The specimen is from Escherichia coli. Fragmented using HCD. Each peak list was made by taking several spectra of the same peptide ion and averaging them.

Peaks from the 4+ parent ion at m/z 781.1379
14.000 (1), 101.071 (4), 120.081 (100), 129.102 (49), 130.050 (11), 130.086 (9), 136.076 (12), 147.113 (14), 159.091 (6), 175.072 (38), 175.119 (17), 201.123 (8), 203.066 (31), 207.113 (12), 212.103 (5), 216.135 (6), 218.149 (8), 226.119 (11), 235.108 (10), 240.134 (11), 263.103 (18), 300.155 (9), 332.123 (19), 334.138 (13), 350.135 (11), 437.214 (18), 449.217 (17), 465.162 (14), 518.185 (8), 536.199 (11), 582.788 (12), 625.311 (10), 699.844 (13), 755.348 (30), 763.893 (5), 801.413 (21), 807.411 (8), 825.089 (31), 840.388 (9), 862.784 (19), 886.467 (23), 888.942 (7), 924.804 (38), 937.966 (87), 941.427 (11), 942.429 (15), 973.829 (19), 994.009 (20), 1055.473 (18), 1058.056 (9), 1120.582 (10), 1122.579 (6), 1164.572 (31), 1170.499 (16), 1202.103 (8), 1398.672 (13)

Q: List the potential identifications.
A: {"DSFDALASAEKLPYSKPHPQVYLDC(+57.02)AAK": "99%"}

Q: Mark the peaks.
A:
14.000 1 unknown
101.071 4 immonium Q
120.081 100 immonium F
129.102 49 y1-H2O
130.050 11 unknown
130.086 9 y1-NH3
136.076 12 immonium Y
147.113 14 y1
159.091 6 unknown
175.072 38 a2
175.119 17 unknown
201.123 8 y2-NH3
203.066 31 b2
207.113 12 int(SF-CO)
212.103 5 unknown
216.135 6 int(SK)
218.149 8 y2
226.119 11 int(PQ)
235.108 10 int(SF)
240.134 11 unknown
263.103 18 int(FD)
300.155 9 int(DAL)
332.123 19 b3-H2O
334.138 13 int(FDA)
350.135 11 b3
437.214 18 unknown
449.217 17 y4
465.162 14 b4
518.185 8 b5-H2O
536.199 11 b5
582.788 12 y10^2+
625.311 10 y16^3+
699.844 13 y12^2+
755.348 30 unknown
763.893 5 y13^2+
801.413 21 y21^3+
807.411 8 y14^2+
825.089 31 y22^3+
840.388 9 y7
862.784 19 y23^3+
886.467 23 y24^3+
888.942 7 y15^2+
924.804 38 y25^3+
937.966 87 unknown
941.427 11 unknown
942.429 15 unknown
973.829 19 y26^3+
994.009 20 y17^2+
1055.473 18 unknown
1058.056 9 y18^2+
1120.582 10 unknown
1122.579 6 y19^2+
1164.572 31 y10
1170.499 16 unknown
1202.103 8 unknown
1398.672 13 y12

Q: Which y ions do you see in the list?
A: y1, y2, y4, y7, y10, y12, y13, y14, y15, y16, y17, y18, y19, y21, y22, y23, y24, y25 and y26.